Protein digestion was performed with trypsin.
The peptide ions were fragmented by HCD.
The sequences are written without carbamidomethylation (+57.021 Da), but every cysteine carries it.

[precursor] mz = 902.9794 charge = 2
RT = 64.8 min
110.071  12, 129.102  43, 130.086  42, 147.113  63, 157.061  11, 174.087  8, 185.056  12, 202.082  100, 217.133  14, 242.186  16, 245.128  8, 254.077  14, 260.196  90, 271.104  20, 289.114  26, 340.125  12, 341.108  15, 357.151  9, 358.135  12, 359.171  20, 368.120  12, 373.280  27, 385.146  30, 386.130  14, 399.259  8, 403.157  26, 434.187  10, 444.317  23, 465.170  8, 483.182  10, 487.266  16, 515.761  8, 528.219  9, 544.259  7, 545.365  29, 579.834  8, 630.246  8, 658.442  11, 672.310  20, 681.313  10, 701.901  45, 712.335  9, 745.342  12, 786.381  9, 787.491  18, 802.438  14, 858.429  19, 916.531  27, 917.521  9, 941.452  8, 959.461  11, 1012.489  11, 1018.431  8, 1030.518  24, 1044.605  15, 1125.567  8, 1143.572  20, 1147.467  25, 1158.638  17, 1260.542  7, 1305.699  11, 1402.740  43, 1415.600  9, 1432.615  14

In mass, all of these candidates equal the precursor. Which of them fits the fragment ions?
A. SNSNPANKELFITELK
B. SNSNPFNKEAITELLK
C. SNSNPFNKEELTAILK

Choose C, SNSNPFNKEELTAILK. Totals of matched b and y ions: 7 for A, 11 for B and 15 for C.

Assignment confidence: 0.99
Interpreted peaks: 129.102: y1-18, 130.086: y1-17, 147.113: y1, 174.087: a2, 185.056: b2-17, 202.082: b2, 217.133: internal-PF-28, 242.186: y2-18, 245.128: internal-PF, 260.196: y2, 271.104: b3-18, 289.114: b3, 359.171: internal-NPF, 373.280: y3, 385.146: b4-18, 386.130: b4-17, 399.259: internal-LTAI, 403.157: b4, 444.317: y4, 483.182: b5-17, 487.266: internal-PFNK, 545.365: y5, 579.834: y10^2, 630.246: b6-17, 658.442: y6, 672.310: b12-18^2, 681.313: b12^2, 701.901: y12^2, 787.491: y7, 802.438: y14^2, 916.531: y8